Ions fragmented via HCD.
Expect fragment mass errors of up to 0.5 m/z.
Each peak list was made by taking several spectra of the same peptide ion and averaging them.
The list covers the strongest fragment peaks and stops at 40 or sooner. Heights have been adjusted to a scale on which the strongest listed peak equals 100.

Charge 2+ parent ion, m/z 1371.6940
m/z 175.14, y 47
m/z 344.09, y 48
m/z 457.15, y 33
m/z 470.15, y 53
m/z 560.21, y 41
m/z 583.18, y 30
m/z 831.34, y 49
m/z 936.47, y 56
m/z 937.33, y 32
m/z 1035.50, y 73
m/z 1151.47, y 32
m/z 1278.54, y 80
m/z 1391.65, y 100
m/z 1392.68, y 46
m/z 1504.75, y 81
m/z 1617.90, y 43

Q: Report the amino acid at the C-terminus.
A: It is arginine (R).

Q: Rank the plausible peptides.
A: VEDLFNLMYIILQDVQFTEQQR
Conf.: 99%
Alternative assignments: none

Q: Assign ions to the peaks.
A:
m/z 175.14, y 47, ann y1+
m/z 344.09, y 48, ann b3+
m/z 457.15, y 33, ann b4+
m/z 470.15, y 53, ann unknown
m/z 560.21, y 41, ann y4+
m/z 583.18, y 30, ann unknown
m/z 831.34, y 49, ann b7+
m/z 936.47, y 56, ann y7+
m/z 937.33, y 32, ann y7+ isotope
m/z 1035.50, y 73, ann y8+
m/z 1151.47, y 32, ann unknown
m/z 1278.54, y 80, ann y10+
m/z 1391.65, y 100, ann y11+
m/z 1392.68, y 46, ann y11+ isotope
m/z 1504.75, y 81, ann y12+
m/z 1617.90, y 43, ann y13+